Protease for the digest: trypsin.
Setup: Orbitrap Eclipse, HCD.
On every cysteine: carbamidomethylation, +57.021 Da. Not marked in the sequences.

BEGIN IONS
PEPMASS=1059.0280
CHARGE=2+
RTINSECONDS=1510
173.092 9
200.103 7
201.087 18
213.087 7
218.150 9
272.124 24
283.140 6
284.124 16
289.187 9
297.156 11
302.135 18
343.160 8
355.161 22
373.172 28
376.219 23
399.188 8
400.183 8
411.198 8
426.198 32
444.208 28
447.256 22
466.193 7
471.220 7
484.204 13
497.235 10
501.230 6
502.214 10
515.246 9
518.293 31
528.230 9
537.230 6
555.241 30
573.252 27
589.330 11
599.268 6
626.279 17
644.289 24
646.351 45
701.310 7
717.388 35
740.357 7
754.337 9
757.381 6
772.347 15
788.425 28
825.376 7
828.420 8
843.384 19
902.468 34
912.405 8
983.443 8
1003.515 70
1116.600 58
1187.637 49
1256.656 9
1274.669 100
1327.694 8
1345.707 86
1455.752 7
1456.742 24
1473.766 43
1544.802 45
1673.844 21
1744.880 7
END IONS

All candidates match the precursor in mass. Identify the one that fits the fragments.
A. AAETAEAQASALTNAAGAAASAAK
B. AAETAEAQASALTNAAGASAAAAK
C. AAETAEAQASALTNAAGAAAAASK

A
b and y ions matched: 26 for A, 24 for B and 24 for C.

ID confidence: almost certain, 99%
Annotation:
ion	m/z
y2	218.150
y3	289.187
y4	376.219
y5	447.256
y6	518.293
y7	589.330
y8	646.351
y9	717.388
y10	788.425
y11	902.468
y12	1003.515
y13	1116.600
y14	1187.637
y15	1274.669
y16	1345.707
y17	1473.766
y18	1544.802
y19	1673.844
y20	1744.880
b3	272.124
b4	373.172
b5	444.208
b6	573.252
b7	644.289
b8	772.347
b9	843.384
y15-H2O	1256.656
y16-H2O	1327.694
y17-H2O	1455.752
y17-NH3	1456.742
y19-H2O++	828.420
b4-H2O	355.161
b5-H2O	426.198
b6-H2O	555.241
b7-H2O	626.279
b8-H2O	754.337
b9-H2O	825.376
b10-H2O	912.405
b11-H2O	983.443
int. TA	173.092
int. AQ	200.103
int. AE	201.087
int. AET-H2O	284.124
int. AET	302.135
int. AEAQ	400.183